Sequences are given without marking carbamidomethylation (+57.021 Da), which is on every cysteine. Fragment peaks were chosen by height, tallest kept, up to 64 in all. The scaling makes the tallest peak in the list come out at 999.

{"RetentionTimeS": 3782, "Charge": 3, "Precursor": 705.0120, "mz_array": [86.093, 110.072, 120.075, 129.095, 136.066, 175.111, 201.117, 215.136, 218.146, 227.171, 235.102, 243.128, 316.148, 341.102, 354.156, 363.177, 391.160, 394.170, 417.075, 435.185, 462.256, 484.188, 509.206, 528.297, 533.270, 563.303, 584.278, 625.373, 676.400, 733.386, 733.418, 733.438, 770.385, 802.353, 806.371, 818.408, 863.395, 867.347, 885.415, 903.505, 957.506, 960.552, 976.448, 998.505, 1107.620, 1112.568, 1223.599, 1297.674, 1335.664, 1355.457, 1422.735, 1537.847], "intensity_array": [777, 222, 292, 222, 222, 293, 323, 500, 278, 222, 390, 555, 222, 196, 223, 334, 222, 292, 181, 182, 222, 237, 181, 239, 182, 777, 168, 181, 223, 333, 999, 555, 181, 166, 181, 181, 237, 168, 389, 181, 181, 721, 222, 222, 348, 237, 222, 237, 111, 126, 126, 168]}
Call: DFQAQTEGEFGGLGITVGMR
ID confidence: almost certain, 99%
Close rivals: none close
Mods: none
Formula: C91H141N25O31S
Calculated mass: 2111.9946 Da
Precursor mass error: +9.3 ppm
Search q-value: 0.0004
Protein: Carboxyl-terminal protease (A0A6F8E842)
Residues: 96-115
Taxon: Helicobacter pylori
Stretches of unproven order: D1-Q3, A4-T6, E7-E9, G12-L13, G18-R20
Annotated peaks:
a2 235.102
y3 363.177
b3 391.160
y4 462.256
y5 563.303
y6 676.400
y7 733.418
b7-H2O 802.353
y9 903.505
y10 960.552
y11 1107.620
y14 1422.735

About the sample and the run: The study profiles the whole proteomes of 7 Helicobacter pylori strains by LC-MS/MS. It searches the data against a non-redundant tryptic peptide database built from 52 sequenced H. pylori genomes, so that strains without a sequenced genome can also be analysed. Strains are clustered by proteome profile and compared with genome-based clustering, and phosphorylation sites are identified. Sample details: organism: Helicobacter pylori. Digestion: trypsin.